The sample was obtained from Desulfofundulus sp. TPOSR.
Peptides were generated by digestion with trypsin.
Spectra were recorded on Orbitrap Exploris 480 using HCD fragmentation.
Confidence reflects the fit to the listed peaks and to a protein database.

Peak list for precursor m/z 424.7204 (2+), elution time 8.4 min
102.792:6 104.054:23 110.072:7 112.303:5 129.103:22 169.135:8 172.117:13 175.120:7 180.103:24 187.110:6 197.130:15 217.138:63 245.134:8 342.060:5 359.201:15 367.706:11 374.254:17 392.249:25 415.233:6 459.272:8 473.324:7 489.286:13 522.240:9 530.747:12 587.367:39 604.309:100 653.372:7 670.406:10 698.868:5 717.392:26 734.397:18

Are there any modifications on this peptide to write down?
None.

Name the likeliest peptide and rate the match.
MIDDKAR (prob. 99%)

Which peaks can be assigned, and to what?
104.054 -> M immonium; 175.120 -> y1; 217.138 -> a2; 245.134 -> b2; 359.201 -> y6++; 374.254 -> y3; 489.286 -> y4; 604.309 -> y5; 717.392 -> y6

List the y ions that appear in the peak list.
y1, y3, y4, y5 and y6.

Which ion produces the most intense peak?
m/z 604.309 is assigned as y5, that is, the last 5 residues (DDKAR), charge 1+.

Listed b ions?
b2.

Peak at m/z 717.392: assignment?
It is y6 at m/z 717.392: the last 6 residues (IDDKAR), charge 1+.